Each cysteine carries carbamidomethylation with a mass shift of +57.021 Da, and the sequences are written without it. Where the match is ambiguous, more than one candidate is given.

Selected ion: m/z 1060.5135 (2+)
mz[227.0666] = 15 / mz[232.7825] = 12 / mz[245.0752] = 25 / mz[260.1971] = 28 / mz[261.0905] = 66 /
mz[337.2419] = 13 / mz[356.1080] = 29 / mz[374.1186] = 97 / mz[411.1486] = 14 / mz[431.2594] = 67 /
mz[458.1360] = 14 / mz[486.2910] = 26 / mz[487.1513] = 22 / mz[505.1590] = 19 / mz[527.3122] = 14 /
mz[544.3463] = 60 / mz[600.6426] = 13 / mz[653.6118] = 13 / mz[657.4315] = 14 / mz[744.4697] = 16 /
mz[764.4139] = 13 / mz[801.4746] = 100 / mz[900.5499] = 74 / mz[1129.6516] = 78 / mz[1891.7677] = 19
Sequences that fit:
  EDEMEENLTQVGSILGNLK as its M+1 isotope: 90%
PTMs: none
Molecular formula: C88H147N23O35S
From protein: Synaptosomal-associated protein 23 (SNAP23, O00161)
Location: 149-167
Neutral mass: 2119.012 Da (M+1 peak)
Order not shown by the fragments: E1-D2, E5-L8, T9-Q10, G16-N17, L18-K19
Marked peaks:
- 227.0666: b2-H2O
- 245.0752: b2
- 260.1971: y2
- 261.0905: int EM
- 356.1080: b3-H2O
- 374.1186: b3
- 431.2594: y4
- 487.1513: b4-H2O
- 505.1590: b4
- 527.3122: y5-NH3
- 544.3463: y5
- 657.4315: y6
- 744.4697: y7
- 801.4746: y8
- 900.5499: y9
- 1129.6516: y11

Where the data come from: Taxonomy: Homo sapiens. The sample: clinical group: rheumatoid arthritis; material: CD56+ NK cells; treatment: tocilizumab; time: 4 months; method: LC-MS/MS Q Exactive. Cleavage enzyme: trypsin. Fragmented by HCD.